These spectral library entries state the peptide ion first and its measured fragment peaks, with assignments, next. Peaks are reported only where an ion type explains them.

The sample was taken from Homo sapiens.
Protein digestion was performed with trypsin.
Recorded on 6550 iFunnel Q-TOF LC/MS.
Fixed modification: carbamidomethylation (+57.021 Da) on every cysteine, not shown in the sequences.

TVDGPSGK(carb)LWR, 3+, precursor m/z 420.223
173.126 / 100 a2
175.117 / 71 y1
201.124 / 39 b2
323.195 / 16 y4²⁺
355.160 / 16 b4-H2O
361.196 / 83 y2
384.674 / 30 b8-NH3²⁺
472.258 / 29 y8²⁺
474.282 / 73 y3
521.252 / 23 y9-NH3²⁺
529.767 / 15 y9²⁺
628.359 / 16 y4-NH3
How sure: highly likely, 90%